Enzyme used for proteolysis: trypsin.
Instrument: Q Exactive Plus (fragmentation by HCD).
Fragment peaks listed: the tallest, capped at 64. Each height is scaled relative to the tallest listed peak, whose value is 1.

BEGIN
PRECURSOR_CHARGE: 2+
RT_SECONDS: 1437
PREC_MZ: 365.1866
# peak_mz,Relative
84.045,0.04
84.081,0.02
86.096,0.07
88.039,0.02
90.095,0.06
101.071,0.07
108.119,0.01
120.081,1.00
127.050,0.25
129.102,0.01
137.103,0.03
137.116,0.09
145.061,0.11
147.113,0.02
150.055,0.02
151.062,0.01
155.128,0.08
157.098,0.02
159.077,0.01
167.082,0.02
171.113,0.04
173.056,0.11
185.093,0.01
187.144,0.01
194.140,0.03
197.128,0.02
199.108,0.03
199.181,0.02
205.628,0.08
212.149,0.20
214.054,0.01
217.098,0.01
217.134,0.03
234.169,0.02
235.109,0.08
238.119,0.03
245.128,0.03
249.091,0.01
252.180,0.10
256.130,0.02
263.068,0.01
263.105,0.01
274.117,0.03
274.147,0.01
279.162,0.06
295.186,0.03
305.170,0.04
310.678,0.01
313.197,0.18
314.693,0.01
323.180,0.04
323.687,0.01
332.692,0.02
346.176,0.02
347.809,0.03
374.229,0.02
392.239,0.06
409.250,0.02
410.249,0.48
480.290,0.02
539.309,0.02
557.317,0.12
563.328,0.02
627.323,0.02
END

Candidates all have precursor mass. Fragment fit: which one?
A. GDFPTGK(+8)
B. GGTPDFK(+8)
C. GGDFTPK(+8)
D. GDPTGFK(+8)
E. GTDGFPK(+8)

A fits best.

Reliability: 99%
Peak assignments: {"88.039": "immonium D", "120.081": "immonium F", "137.116": "y1-H2O", "145.061": "a2", "155.128": "y1", "159.077": "internal TG", "171.113": "internal PT-CO", "173.056": "b2", "194.140": "y2-H2O", "199.108": "internal PT", "205.628": "y4 2+", "212.149": "y2", "217.134": "internal FP-CO", "235.109": "internal DF-CO", "238.119": "internal PTG-H2O", "245.128": "internal FP", "256.130": "internal PTG", "263.105": "internal DF", "279.162": "y5 2+", "295.186": "y3-H2O", "313.197": "y3", "346.176": "internal FPT", "392.239": "y4-H2O", "410.249": "y4", "539.309": "y5-H2O", "557.317": "y5"}